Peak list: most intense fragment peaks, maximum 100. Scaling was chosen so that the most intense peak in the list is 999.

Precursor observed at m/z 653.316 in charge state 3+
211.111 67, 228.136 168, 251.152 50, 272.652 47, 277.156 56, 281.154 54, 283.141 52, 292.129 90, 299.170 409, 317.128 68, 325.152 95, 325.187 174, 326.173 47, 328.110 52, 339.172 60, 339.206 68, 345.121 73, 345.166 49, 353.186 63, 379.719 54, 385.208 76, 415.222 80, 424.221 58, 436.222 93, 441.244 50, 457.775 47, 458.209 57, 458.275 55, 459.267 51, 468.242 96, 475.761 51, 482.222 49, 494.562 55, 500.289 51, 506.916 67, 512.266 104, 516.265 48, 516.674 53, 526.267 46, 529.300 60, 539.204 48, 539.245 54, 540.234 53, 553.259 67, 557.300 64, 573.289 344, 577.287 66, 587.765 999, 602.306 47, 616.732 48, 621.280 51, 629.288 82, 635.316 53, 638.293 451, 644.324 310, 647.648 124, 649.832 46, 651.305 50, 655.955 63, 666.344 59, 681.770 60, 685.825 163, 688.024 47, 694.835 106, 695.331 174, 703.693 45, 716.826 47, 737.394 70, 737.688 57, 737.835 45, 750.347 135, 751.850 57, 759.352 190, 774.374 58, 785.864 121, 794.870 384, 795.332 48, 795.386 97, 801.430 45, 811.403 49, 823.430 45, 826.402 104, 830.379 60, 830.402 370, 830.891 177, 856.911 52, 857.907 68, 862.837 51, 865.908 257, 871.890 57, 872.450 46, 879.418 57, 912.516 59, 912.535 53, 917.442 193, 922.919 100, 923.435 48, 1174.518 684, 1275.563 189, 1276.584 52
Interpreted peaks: y3+ +FNR (436.222) | y4+ +H (573.289) | y5+ +A (644.324) | y6+ +W (830.402) | y7+ +S (917.442) | y8++ +C(+57.02) (539.245) | y9+ +P (1174.518) | y9++ (587.765) | y10+ +T (1275.563) | y10++ (638.293) | y11++ +L (694.835) | y12++ +E (759.352) | y13++ +A (794.870) | y14++ +A (830.379) | y15++ +A (865.908) | y16++ +N (922.919) | b2+ +LN (228.136) | b3+ +A (299.170) | b5+ +AA (441.244) | y10-H2O++ (629.288) | y11-H2O++ (685.825) | y12-H2O++ (750.347) | y13-H2O++ (785.864) | y15-H2O++ (856.911) | b2-NH3+ (211.111) | b4-NH3+ (353.186) | b5-NH3+ (424.221) | b6-NH3+ (553.259) | b7-NH3+ (666.344) | b15-H2O++ (826.402) | p-NH3+++ (647.648) | int PC(+57.02)S (345.121) | int AAEL (385.208) | y11++ iso1 (695.331)
ID: LNAAAELTPC(+57.02)SWAHFNR - 0.99
Modifications: carbamidomethylation on C10
Molecular formula: C86H128N26O25S
Theoretical neutral mass: 1956.9265 Da
Intensity explained: 63%
Precursor neutral mass: 1956.926 Da

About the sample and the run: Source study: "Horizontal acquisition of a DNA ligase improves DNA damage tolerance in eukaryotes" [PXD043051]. The sample material stems from Adineta vaga. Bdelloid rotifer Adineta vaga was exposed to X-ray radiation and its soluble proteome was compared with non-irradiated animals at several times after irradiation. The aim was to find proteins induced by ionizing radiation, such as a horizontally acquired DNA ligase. The sample: material: whole animal soluble protein extract. The proteins underwent trypsin digestion. The mass spectrometer was timsTOF Pro.